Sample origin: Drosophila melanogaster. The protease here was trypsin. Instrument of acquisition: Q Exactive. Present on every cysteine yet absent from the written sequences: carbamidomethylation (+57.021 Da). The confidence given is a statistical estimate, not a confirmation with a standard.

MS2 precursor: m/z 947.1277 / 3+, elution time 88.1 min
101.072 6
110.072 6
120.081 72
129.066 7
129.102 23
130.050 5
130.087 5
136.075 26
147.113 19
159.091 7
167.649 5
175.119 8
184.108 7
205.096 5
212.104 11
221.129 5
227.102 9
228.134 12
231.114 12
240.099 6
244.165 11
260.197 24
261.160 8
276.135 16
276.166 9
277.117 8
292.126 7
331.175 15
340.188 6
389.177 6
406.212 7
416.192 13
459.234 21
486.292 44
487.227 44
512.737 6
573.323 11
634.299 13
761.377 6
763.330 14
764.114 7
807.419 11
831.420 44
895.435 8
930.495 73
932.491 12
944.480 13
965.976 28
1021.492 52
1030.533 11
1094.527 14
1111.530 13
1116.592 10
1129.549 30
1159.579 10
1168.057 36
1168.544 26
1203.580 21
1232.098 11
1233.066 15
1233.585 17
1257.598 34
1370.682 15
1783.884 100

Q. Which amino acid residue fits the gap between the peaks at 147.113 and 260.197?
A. The match is leucine or isoleucine (L/I): gap 113.084, residue mass 113.084.

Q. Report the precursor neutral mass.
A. It comes to 2838.361 Da, via (m/z − 1.00728) × 3.

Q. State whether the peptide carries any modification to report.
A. No, nothing to report.

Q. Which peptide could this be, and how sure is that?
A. AGTFGAFEQFGNELLQANHYASPEIK
Certainty: very strong, 99%
Runners-up: none in contention

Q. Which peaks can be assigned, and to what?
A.
y16	1783.884
immonium F	120.081
y18-17^2	1021.492
b6-18	487.227
y4	486.292
y20^2	1168.057
y11	1257.598
y10	1129.549
y17^2	965.976
b22-18^2	1168.544
immonium Y	136.075
y2	260.197
y1-18	129.102
y21^2	1203.580
y1	147.113
internal QF	276.135
y12	1370.682
y19^2	1094.527
b8-18	763.330
b5-18	416.192
y8	944.480
b7-18	634.299
y10-18	1111.530
y7	807.419
y22^2	1232.098
y5	573.323
b3-18	212.104
y20-17^2	1159.579
internal PE	227.102
internal FE	277.117
b2	129.066
a2	101.072
immonium H	110.072
internal FG	205.096
y1-17	130.087

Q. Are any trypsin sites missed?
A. No missed sites.

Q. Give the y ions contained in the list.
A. y1, y2, y4, y5, y7, y8, y10, y11, y12, y16, y17, y19, y20, y21 and y22.

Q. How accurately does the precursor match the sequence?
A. The calculated m/z is 947.1277, so the error is 0.0 ppm.